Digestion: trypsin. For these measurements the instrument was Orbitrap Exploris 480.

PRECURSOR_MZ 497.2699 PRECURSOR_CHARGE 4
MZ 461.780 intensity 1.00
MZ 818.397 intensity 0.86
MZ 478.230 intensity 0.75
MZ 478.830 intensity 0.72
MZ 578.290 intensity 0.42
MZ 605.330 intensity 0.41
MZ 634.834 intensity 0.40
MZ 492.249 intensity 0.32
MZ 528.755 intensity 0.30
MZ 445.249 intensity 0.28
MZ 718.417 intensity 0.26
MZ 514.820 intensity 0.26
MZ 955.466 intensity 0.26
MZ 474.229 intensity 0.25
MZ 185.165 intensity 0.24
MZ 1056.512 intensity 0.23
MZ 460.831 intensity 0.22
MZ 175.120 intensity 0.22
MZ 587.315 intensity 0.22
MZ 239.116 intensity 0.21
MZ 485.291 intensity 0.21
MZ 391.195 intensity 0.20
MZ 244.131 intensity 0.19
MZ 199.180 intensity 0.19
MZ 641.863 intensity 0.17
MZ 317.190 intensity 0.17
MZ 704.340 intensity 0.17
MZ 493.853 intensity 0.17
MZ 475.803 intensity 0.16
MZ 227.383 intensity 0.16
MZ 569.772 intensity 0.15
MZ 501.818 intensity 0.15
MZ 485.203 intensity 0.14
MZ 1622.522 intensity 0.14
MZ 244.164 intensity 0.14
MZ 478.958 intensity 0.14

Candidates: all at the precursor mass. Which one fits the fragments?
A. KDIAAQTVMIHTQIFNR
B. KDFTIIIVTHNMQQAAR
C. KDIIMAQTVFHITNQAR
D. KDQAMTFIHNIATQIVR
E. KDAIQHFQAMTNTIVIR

Best fit: B
Series b and y, matched ions: 2 for A, 17 for B, 2 for C, 2 for D and 2 for E.

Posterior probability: 99%
Assigned peaks: y1 175.120, int(TH) 239.116, b2 244.131, y3 317.190, b3 391.195, y4 445.249, b4-18 474.229, y8^2+ 478.230, b4 492.249, y9^2+ 528.755, y10-17^2+ 569.772, y10^2+ 578.290, b5-18 587.315, b5 605.330, y11^2+ 634.834, b11^2+ 641.863, y6 704.340, b6 718.417, y7 818.397, y8 955.466, y9 1056.512